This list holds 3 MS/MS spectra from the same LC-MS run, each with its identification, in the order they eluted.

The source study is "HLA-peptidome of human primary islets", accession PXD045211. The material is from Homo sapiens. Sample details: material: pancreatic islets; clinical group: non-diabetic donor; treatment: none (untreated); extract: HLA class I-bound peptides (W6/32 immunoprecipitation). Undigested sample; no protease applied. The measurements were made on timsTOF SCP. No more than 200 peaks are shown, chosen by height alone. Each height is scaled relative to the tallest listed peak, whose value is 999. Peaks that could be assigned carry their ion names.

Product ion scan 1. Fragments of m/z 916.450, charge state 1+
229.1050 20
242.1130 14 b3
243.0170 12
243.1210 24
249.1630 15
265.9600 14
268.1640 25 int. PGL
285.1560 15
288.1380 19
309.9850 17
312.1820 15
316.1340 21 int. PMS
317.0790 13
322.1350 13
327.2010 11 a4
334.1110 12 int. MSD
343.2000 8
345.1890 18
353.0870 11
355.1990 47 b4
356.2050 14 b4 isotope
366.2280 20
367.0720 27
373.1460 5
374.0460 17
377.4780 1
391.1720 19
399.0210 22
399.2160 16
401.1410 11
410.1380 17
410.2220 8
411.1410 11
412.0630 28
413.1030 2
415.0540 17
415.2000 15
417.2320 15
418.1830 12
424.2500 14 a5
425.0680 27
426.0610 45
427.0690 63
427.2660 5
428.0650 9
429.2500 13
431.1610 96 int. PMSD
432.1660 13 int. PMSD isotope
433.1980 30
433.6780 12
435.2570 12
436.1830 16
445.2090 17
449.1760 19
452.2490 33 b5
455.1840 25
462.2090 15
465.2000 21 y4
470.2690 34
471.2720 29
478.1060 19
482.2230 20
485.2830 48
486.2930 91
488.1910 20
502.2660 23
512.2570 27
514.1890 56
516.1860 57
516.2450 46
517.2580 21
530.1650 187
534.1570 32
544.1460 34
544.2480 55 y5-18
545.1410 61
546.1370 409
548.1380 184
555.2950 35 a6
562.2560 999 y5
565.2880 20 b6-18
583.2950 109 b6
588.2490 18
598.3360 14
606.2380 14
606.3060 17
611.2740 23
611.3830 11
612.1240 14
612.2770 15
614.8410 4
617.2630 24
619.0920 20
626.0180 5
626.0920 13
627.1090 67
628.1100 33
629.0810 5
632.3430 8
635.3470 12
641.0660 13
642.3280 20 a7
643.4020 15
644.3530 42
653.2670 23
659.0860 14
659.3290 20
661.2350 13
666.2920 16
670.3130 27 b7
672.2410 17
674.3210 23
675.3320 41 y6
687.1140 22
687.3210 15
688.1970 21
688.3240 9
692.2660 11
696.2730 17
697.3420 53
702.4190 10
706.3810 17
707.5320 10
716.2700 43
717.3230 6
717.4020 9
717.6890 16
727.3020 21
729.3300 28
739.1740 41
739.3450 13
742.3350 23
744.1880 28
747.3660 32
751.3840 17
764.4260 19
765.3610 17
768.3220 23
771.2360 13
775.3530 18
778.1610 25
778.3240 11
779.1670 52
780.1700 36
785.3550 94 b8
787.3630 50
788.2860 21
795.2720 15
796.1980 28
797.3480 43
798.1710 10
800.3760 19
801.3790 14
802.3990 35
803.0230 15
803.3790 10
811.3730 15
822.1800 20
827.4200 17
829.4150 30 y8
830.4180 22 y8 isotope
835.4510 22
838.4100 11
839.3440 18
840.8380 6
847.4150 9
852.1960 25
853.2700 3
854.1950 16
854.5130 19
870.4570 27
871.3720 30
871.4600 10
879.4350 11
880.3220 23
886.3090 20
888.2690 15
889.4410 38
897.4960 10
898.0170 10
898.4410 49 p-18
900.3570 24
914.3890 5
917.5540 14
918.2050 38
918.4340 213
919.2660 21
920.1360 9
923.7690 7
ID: SPGLPMSDL
Chance of being right: 0.99
Elemental formula: C39H65N9O14S; Residues whose order the peaks leave open: P2-G3

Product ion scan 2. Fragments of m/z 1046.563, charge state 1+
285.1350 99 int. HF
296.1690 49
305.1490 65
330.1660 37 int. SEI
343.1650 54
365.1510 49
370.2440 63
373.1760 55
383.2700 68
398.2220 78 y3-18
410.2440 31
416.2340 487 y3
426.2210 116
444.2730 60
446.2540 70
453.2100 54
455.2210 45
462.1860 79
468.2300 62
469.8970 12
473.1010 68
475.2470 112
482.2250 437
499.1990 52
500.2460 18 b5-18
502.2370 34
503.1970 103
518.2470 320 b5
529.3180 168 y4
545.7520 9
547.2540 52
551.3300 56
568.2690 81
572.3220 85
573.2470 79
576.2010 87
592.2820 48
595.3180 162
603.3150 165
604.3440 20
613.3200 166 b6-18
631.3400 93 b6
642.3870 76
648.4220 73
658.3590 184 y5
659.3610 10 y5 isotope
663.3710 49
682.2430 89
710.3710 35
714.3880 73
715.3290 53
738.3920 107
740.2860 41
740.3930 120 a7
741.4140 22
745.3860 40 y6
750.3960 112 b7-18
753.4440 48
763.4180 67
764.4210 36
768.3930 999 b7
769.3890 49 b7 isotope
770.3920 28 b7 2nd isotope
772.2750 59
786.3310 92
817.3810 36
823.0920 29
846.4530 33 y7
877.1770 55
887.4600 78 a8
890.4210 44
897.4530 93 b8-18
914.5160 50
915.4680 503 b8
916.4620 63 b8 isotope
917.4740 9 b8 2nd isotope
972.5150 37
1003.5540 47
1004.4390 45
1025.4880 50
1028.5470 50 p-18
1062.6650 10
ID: SLTSEIHFL
Chance of being right: 0.99
Elemental formula: C48H75N11O15; Residues whose order the peaks leave open: S1-L2

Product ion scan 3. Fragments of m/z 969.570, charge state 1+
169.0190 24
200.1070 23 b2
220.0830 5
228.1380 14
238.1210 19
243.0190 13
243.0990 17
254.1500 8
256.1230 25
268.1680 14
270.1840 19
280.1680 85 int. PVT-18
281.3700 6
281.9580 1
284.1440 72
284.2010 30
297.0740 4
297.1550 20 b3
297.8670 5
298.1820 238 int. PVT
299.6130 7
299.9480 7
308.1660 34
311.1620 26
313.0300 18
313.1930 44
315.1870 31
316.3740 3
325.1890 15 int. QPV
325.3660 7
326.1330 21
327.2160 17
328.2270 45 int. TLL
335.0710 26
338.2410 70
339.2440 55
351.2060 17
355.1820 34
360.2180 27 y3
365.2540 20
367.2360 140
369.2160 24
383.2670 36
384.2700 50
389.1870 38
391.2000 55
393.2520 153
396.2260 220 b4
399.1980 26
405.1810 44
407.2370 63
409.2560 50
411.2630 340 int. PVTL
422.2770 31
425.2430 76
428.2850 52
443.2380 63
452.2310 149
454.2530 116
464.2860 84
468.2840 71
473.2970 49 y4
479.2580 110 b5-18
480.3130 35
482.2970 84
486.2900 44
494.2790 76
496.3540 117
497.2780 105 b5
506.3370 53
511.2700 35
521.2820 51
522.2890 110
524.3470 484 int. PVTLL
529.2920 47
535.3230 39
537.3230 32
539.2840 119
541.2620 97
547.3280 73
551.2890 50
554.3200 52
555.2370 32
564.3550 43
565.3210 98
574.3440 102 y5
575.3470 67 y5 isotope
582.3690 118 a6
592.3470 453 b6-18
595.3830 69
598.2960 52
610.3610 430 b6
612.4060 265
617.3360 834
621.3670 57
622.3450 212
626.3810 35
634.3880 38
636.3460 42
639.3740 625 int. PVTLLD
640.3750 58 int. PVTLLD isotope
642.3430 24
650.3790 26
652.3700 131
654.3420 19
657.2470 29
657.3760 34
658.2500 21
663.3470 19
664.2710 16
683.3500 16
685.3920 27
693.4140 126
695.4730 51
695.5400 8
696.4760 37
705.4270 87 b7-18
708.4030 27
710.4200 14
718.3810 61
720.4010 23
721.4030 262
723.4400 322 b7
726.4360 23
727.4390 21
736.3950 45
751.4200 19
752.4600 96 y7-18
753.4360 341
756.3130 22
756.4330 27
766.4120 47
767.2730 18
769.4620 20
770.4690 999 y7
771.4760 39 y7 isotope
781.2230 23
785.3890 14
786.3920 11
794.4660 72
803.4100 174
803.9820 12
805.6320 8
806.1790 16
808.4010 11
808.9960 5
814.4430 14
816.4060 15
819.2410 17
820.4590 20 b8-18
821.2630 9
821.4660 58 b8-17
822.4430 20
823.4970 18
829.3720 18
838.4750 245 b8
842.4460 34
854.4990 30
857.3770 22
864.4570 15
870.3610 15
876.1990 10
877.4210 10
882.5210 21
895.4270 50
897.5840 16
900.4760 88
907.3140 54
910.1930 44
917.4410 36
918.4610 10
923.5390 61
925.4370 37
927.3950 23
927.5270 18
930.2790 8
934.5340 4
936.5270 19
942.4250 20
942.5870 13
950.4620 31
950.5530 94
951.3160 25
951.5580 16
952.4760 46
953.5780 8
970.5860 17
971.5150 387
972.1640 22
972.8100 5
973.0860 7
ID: AQPVTLLDI
Chance of being right: 0.98
Elemental formula: C44H76N10O14; Residues whose order the peaks leave open: A1-Q2